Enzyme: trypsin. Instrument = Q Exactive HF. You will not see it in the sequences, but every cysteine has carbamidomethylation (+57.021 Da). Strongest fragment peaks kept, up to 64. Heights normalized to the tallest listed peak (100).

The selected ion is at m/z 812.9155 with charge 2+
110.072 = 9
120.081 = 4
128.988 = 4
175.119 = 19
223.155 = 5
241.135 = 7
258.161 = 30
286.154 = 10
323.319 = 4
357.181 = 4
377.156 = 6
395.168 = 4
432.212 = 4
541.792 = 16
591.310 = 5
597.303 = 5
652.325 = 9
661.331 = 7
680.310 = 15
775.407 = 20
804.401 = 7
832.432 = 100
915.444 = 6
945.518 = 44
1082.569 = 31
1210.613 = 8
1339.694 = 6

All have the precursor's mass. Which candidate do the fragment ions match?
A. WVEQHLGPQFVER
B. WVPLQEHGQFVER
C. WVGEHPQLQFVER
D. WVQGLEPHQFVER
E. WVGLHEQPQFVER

Best fit: A
Matched b and y ions stand at 11 for A, 4 for B, 4 for C, 4 for D and 5 for E.

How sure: almost certain, 99%
Annotation: 110.072 -> imm(H); 120.081 -> imm(F); 175.119 -> y(1); 258.161 -> a(2); 286.154 -> b(2); 377.156 -> internal EQH-H2O; 395.168 -> internal EQH; 541.792 -> y(9) 2+; 597.303 -> y(10)-NH3 2+; 652.325 -> b(11)-H2O 2+; 661.331 -> b(11) 2+; 680.310 -> b(5); 775.407 -> y(6); 804.401 -> precursor-NH3 2+; 832.432 -> y(7); 945.518 -> y(8); 1082.569 -> y(9); 1210.613 -> y(10); 1339.694 -> y(11)